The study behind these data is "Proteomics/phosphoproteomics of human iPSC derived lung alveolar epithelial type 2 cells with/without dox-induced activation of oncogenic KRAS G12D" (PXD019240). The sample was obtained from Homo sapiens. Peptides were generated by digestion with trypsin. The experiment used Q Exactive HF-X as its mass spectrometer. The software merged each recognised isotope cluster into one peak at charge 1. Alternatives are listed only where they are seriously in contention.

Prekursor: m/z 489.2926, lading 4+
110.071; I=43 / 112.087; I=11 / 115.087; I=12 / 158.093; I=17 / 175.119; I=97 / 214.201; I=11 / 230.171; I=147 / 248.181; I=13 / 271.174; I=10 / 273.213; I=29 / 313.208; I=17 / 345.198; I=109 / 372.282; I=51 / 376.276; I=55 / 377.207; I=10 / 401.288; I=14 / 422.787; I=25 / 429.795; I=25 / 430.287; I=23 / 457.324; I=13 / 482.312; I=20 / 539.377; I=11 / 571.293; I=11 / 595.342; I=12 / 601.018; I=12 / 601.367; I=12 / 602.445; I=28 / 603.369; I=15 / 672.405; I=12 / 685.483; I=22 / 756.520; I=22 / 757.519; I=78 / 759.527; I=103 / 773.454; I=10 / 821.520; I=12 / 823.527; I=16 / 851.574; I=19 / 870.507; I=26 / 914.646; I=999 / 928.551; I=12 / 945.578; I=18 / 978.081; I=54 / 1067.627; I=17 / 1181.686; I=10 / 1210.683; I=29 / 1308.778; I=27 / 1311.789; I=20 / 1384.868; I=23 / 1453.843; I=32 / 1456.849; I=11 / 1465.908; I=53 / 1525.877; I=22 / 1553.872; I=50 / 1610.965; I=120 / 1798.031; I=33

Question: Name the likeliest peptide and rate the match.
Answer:
#1 [TMT6plex]-DPEK[TMT6plex]RPTAAELLR | 0.99

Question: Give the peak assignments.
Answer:
imm(R-NH3) 112.087
y1-NH3 158.093
y1 175.119
whole tag 230.171
y2-NH3 271.174
b1 345.198
y3 401.288
b3 571.293
y5 601.367
y6 672.405
y7 773.454
y8 870.507
b4 928.551
b5-NH3 1067.627
a10 1525.877
b10 1553.872

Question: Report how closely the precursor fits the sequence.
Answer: The theoretical value, m/z 489.2926, yields a relative error of 0.0 ppm.

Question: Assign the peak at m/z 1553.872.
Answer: Peak m/z 1553.872 -> b10: the first 10 residues (DPEKRPTAAE), charge 1+.

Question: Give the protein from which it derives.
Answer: Serine/threonine-protein kinase OSR1 (OXSR1, O95747), residues 275 to 287.